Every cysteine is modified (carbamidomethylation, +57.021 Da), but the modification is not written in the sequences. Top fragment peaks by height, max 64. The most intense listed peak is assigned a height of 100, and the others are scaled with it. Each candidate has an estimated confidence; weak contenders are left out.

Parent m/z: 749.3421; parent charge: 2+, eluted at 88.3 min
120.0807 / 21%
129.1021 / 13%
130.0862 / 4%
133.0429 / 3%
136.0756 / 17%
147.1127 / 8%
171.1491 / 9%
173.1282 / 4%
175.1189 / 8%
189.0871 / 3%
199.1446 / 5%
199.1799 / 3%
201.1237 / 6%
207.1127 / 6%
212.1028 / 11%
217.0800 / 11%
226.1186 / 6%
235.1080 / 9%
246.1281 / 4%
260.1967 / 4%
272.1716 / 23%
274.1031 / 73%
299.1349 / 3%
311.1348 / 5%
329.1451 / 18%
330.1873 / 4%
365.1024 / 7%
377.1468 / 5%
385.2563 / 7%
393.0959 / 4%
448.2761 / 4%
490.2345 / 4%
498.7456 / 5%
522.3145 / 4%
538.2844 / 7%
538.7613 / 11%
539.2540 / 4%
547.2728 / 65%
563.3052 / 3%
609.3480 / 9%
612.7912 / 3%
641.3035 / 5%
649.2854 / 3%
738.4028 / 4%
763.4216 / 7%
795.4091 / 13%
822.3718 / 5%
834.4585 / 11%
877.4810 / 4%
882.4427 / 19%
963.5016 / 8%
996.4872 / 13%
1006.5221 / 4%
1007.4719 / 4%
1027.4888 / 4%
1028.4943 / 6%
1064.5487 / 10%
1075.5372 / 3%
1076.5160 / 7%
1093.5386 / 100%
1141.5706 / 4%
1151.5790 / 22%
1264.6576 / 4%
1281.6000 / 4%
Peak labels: 175.1189: y1 +R | 272.1716: y2 +P | 385.2563: y3 +L | 522.3145: y4 +H | 609.3480: y5 +S | 795.4091: y7 +GE | 882.4427: y8 +S | 996.4872: y9 +N | 498.7456: y9++ | 1093.5386: y10 +P | 547.2728: y10++ | 612.7912: y11++ +M | 1281.6000: y12 +G | 641.3035: y12++ | 217.0800: b2 +TD | 274.1031: b3 +G | 490.2345: y9-NH3++ | 1075.5372: y10-H2O | 1076.5160: y10-NH3 | 538.7613: y10-NH3++ | 189.0871: a2 | 212.1028: internal PN | 299.1349: internal PNS
Rank 1: TDGMPNSGESHLPR
Match probability: 99%
PTMs: none
Molecular formula: C60H96N20O23S
Theoretical neutral mass: 1496.6678 Da
Share of listed intensity explained: 59%
Backbone bonds with an ion: 11 of 13
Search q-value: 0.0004
Neutral mass: 1496.670 Da
Cleavage: one end was not made by the enzyme

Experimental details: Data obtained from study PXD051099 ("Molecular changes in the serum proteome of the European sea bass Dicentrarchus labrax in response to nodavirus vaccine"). The sample was obtained from Dicentrarchus labrax. Recorded for this sample: material: blood serum. Proteolysis: trypsin. Recorded on Orbitrap Exploris 480.